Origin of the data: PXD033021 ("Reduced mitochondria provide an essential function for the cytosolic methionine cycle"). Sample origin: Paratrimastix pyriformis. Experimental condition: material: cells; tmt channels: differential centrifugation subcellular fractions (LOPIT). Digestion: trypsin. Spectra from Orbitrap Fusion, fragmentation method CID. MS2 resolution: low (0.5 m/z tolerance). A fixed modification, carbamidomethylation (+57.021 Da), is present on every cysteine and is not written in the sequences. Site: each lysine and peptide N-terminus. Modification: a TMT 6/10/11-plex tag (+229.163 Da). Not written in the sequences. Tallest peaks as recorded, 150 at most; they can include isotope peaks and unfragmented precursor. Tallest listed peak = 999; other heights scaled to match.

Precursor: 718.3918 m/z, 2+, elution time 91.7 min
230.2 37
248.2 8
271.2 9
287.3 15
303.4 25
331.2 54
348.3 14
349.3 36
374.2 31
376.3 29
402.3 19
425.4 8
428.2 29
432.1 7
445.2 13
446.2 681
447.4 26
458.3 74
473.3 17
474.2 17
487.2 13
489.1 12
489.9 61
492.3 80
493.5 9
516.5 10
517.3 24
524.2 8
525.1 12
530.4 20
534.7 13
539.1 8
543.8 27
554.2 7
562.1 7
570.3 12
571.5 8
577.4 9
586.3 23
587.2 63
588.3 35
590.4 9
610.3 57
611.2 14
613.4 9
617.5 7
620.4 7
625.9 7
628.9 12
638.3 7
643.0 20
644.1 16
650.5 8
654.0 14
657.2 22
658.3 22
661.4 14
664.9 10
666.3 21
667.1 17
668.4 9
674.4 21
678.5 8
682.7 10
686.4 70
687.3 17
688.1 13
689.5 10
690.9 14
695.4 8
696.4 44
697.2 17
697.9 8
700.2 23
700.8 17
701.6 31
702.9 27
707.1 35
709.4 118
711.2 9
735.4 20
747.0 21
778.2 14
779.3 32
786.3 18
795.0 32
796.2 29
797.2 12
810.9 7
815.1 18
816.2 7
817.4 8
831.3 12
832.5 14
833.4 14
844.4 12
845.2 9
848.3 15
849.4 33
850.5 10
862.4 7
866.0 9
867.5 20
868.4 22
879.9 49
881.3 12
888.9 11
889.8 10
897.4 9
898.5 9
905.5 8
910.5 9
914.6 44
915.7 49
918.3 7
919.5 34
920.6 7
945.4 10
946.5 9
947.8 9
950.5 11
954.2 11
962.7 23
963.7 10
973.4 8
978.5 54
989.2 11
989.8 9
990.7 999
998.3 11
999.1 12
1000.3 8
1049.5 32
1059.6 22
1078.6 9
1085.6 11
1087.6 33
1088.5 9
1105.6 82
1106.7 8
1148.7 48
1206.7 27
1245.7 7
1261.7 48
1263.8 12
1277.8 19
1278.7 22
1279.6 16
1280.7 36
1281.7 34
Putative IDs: {"TDAAFNEAVLR": "99%"}
Modified residues: only the fixed ones
Molecular formula: C60[13C]4H103N16[15N]O20
Theoretical neutral mass: 1434.7670 Da
Precursor error: +1.4 ppm
Matched intensity: 52%
Source protein: 60S ribosomal protein L18-2 (PAPYR_6502, A0ABQ8UIS3)
Neutral mass: 1434.769 Da
Order not shown by the fragments: none
Fragment ions: a1 (303.4), b1 (331.2), b2-H2O (428.2), b2 (446.2), b2+i (447.4), y4 (458.3), b3 (517.3), b4 (588.3), precursor-H2O²⁺ (709.4), b5 (735.4), b6 (849.4), b6+i (850.5), y8 (919.5), y8+i (920.6), b7 (978.5), y9 (990.7), b8 (1049.5), y10-H2O (1087.6), y10-H2O+i (1088.5), y10 (1105.6), y10+i (1106.7), b9 (1148.7), b10 (1261.7)